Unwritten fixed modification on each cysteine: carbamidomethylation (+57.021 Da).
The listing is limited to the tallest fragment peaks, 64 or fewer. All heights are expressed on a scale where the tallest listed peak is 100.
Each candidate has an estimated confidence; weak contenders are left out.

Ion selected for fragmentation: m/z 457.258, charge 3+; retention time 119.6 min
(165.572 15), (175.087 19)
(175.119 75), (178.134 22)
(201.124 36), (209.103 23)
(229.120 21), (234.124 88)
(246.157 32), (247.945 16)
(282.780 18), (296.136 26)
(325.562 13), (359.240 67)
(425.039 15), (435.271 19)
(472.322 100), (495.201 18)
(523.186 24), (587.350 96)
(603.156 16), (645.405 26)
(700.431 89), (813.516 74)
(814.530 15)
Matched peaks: 175.12 y(1) | 201.12 LD-CO internal | 209.10 AH internal | 229.12 LD internal | 234.12 a(2) | 246.16 y(2) | 296.14 SAH internal | 359.24 y(3) | 435.27 AHLL internal | 472.32 y(4) | 587.35 y(5) | 700.43 y(6) | 813.52 y(7)
Likeliest peptide: NFSAHLLDLLAR
Probability: 99%
Mods: none; Protein's organism: Homo sapiens

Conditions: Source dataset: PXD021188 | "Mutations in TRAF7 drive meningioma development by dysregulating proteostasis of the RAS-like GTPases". Sample origin: Homo sapiens. Sample details: material: primary meningeal cells; extract: tryptic digest, total proteome. enzyme=trypsin. Run on Q Exactive HF.